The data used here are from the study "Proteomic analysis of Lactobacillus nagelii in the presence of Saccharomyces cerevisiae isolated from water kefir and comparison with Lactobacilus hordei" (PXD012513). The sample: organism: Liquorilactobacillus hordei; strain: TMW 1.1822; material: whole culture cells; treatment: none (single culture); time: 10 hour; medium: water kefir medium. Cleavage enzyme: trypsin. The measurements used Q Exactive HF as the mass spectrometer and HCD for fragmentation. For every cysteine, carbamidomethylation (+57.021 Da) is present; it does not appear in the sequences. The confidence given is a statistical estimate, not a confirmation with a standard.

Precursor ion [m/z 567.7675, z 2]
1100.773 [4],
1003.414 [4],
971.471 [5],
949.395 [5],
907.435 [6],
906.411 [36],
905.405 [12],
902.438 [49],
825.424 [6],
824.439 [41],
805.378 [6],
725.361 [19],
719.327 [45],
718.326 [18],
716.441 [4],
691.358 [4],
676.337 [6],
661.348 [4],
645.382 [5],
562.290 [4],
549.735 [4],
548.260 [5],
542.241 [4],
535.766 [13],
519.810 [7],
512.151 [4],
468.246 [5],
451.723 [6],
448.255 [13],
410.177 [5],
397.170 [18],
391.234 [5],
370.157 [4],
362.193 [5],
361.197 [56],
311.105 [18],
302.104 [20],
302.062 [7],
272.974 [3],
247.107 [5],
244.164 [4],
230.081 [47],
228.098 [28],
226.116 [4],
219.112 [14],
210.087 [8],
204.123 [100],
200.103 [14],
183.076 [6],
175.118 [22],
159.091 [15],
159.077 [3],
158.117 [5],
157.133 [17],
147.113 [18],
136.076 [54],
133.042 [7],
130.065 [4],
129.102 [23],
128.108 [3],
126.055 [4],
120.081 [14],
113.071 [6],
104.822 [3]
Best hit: YM[Oxidation]VYNGPFK - very high
PTMs: oxidation on M2
Elemental formula: C54H75N11O14S
Calculated mass: 1133.5216 Da
Explained intensity: 21%
Backbone bonds with an ion: 6 of 8
Annotation:
120.081  imm(F)
129.102  y(1)-H2O
136.076  imm(Y)
147.113  y(1)
247.107  b(2)-CH4SO
311.105  b(2)
391.234  y(3)
410.177  b(3)
448.255  y(4)
535.766  p-CH4SO++
725.361  y(6)
971.471  y(8)